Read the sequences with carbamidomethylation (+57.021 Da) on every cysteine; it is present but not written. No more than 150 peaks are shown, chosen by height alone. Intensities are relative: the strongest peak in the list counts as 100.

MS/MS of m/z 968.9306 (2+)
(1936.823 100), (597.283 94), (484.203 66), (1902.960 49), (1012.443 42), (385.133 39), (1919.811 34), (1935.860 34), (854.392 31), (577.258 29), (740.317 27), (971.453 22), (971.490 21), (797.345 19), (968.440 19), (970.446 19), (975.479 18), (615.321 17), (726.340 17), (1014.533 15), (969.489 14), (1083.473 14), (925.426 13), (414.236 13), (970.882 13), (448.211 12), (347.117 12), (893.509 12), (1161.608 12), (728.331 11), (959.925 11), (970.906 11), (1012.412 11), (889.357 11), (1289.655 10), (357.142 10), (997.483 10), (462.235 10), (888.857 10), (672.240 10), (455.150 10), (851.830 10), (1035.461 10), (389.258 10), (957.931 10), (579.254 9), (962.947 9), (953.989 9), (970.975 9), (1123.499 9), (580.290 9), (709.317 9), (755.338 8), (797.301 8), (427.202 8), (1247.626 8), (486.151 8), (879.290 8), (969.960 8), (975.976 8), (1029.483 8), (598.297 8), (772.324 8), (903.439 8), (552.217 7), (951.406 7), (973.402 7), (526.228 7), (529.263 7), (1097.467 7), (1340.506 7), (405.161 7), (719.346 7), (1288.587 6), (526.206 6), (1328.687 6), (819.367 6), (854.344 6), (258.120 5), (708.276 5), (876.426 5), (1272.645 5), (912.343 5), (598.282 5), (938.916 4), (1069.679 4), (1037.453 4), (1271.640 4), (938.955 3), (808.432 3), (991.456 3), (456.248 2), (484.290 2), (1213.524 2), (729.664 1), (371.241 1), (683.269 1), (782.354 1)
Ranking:
* (pyro)-QGTDVLQEASQGYETDGR: 99%
PTMs: cyclisation to pyroglutamate on the N-terminus; Molecular formula: C79H121N23O34; Explained intensity: 32%; Cleavages seen: 10 of 17
Peak labels: b6 (597.283); b5 (484.203); b10 (1012.443); b4 (385.133); b8 (854.392); y5 (577.258); y6 (740.317); y7 (797.345); y10 (1083.473); b9 (925.426); y4 (448.211); precursor-H2O 2+ (959.925); a4 (357.142); b11-NH3 (1123.499); b6 13C (598.282); internal DVLQ (456.248)

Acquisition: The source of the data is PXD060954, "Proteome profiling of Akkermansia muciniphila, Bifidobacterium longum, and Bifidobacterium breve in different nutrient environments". The sample material stems from Akkermansia muciniphila ATCC BAA-835. Digestion protease: trypsin. Acquired on timsTOF Pro.